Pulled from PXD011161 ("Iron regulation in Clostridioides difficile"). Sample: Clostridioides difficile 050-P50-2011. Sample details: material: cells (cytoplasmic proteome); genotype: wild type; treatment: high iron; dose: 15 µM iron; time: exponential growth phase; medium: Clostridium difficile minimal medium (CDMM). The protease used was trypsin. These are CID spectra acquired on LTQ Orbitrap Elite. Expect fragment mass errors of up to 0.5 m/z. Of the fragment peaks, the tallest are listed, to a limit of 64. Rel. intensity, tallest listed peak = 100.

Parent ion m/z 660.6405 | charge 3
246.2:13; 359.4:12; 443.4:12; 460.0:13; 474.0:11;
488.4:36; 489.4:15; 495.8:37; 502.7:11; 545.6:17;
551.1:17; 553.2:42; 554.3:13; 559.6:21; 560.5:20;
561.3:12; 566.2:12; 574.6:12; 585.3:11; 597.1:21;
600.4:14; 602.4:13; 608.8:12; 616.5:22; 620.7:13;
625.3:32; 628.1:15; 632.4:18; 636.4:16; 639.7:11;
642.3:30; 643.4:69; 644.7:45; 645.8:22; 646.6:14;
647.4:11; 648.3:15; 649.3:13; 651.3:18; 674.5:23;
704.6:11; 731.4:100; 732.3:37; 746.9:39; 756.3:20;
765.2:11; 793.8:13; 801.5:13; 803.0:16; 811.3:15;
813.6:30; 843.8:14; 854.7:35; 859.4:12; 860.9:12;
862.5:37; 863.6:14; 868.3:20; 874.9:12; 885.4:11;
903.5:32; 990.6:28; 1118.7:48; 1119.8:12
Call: N(deam)M(ox)LLGSDLEQMGDAELAR - almost certain, 98%
PTMs: deamidation on N1 and oxidation on M2
Formula: C80H134N22O32S2
Calculated mass: 1978.8976 Da
Precursor error: +1.0 ppm
Intensity explained: 36%
Observed mass: 1978.900 Da
Peak assignments: 246.2: y2; 359.4: y3; 488.4: y4; 495.8: y9^2 or b9^2; 625.3: b11^2; 674.5: y12^2 or y6; 731.4: y7; 732.3: y7 13C; 803.0: y15^2; 862.5: y8; 863.6: y8 13C; 868.3: b16^2; 903.5: b17^2; 990.6: y9 or b9; 1118.7: b10; 1119.8: b10 13C